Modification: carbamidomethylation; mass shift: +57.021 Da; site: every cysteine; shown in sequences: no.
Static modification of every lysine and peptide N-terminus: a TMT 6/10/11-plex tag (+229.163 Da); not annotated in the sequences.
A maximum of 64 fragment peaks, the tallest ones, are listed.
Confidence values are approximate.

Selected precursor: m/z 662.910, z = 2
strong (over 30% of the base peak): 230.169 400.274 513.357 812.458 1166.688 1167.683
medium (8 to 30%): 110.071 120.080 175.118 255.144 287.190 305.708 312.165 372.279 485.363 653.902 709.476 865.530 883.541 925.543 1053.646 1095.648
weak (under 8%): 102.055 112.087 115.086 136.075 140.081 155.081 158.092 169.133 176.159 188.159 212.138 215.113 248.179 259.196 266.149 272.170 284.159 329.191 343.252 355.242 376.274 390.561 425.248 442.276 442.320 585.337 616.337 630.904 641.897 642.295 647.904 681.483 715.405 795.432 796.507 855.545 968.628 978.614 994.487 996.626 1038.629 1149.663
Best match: GLLPVSSLGPR
Confidence in the match: 99%
Chemical formula: C57[13C]4H106N15[15N]O16; Intensity explained: 62%; From protein: Ig-like domain-containing protein (NEMVEDRAFT_v1g6574, A7T5N3); Order not shown by the fragments: none
Peaks accounted for: 175.118 (y(1)); 272.170 (y(2)); 329.191 (y(3)); 442.276 (y(4)); 616.337 (y(6)); 715.405 (y(7)); 812.458 (y(8)); 925.543 (y(9)); 1038.629 (y(10)); 287.190 (b(1)); 400.274 (b(2)); 513.357 (b(3)); 709.476 (b(5)); 796.507 (b(6)); 883.541 (b(7)); 996.626 (b(8)); 1053.646 (b(9)); 158.092 (y(1)-NH3); 255.144 (y(2)-NH3); 312.165 (y(3)-NH3); 425.248 (y(4)-NH3); 795.432 (y(8)-NH3); 865.530 (b(7)-H2O); 978.614 (b(8)-H2O); 259.196 (a(1)); 372.279 (a(2)); 485.363 (a(3)); 681.483 (a(5)); 855.545 (a(7)); 968.628 (a(8)); 653.902 (prec-H2O++); 155.081 (int GP); 266.149 (int PVS-H2O); 284.159 (int PVS); 112.087 (imm. R-NH3); 230.169 (tag ion)

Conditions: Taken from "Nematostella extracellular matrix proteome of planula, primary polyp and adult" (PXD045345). Derived from Nematostella vectensis. Conditions of this sample: material: decellularized mesoglea (extracellular matrix). Cleaved with trypsin. Spectrometer: Q Exactive.